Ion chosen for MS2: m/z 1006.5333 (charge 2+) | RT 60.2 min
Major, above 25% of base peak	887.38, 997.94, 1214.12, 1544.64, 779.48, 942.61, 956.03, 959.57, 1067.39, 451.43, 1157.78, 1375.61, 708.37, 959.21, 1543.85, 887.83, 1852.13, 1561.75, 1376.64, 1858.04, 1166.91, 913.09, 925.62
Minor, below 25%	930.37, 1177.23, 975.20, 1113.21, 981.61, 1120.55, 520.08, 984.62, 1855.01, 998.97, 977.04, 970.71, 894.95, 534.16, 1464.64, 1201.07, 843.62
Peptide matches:
  [TMTpro]-SNNYETGYAASVK[TMTpro] | fairly confident
Modified residues: a TMTpro tag on the N-terminus and a TMTpro tag on K13; Calculated monoisotopic mass: 2011.0508 Da; Mass error: +0.6 ppm; Share of listed intensity explained: 31%; Cleavages seen: 5 of 12
Interpreted peaks:
y1+: 451.43
y4+: 708.37
y5+: 779.48
y6-NH3+: 925.62
y6+: 942.61
y7-H2O+: 981.61
precursor-H2O++: 997.94
b10+: 1375.61
b10+ isotope: 1376.64
b12-H2O+: 1543.85
b12+: 1561.75

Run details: Species of origin: Macaca mulatta. Experimental condition: run type: fraction series; material: seminal fluid; mixed conditions: pre-THC, moderate THC, heavy THC and post-discontinuation samples plus pooled reference. Proteins were subjected to digestion with trypsin. Instrument used: Orbitrap Fusion. Fragments were measured at unit resolution, so match them within 0.5 m/z.